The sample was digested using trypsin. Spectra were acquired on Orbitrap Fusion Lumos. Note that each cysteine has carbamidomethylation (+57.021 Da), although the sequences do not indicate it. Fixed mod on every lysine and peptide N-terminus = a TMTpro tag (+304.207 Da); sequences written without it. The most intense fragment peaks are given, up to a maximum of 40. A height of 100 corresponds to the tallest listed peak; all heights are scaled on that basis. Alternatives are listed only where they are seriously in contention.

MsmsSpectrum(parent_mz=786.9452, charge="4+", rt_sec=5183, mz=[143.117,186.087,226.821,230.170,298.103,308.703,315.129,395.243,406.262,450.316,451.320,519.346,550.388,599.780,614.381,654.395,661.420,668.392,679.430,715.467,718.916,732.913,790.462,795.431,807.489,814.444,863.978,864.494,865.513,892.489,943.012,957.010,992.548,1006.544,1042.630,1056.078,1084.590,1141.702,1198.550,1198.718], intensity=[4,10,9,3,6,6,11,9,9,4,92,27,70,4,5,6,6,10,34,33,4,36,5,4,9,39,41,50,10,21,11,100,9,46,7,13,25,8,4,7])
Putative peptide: TIPVPMVVGHEYVGEVVGIGQEVK - 99%
Modified residues: only the fixed ones | Calculated mass: 3143.7550 Da | Precursor error: -1.0 ppm | Cleavages seen: 19 of 23 | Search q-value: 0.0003 | Precursor neutral mass: 3143.752 Da | Order not shown by the fragments: P3-V4, P5-V7, I19-G20
Annotation: y1 (451.320), y2 (550.388), y3 (679.430), y4 (807.489), b1 (406.262), b2 (519.346), b4 (715.467), b7 (1042.630), b8 (1141.702), b9 (1198.718), b10++ (668.392), b11++ (732.913), b12++ (814.444), b13++ (863.978), b14++ (892.489), b15++ (957.010), b16++ (1006.544), b17++ (1056.078), b18++ (1084.590), y3-H2O (661.420), y4-NH3 (790.462), y4-H2O++ (395.243), internal-GQ (186.087), internal-GQE (315.129)